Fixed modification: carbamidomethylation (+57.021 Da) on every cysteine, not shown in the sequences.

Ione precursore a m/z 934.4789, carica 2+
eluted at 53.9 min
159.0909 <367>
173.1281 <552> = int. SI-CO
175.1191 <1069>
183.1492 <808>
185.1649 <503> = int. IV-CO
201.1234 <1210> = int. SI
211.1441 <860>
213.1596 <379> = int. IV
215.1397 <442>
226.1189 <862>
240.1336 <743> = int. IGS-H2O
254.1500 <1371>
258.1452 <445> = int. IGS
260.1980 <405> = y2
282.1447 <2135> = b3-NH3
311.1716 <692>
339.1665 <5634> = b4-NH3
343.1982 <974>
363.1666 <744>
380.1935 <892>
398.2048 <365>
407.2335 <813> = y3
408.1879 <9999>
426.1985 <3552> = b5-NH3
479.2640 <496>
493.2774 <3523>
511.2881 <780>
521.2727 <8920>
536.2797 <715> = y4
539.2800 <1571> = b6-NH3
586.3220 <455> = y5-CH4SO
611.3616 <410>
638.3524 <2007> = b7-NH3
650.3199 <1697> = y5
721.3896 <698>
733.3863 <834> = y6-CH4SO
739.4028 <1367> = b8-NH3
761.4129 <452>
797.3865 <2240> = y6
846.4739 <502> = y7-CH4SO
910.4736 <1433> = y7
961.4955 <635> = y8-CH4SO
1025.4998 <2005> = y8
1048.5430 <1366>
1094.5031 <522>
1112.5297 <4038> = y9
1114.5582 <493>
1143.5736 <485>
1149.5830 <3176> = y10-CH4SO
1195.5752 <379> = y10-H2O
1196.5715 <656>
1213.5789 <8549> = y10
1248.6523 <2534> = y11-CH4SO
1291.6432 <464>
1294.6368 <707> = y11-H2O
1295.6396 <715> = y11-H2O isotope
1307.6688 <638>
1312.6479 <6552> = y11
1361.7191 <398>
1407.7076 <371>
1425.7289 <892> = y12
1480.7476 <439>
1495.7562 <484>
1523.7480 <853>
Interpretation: QGIGSIVTSDLFNEM[Oxidation]LK (near certain, 99%)
PTMs: oxidation on M15; Error: +1.9 ppm; Intensity explained: 59%; Backbone bonds with an ion: 11 of 16; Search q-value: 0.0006; Protein: Acidic endochitinase Q (P17514); Position in protein: 25-41; Observed mass: 1866.943 Da; Specificity: one end was not made by the enzyme

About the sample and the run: The specimen is from Nicotiana benthamiana. Experimental condition: material: leaf; treatment: biotin labelling; time: 2 h; extract: streptavidin enrichment of biotinylated proteins. Protease for the digest: trypsin. Which instrument and fragmentation? Q Exactive and HCD.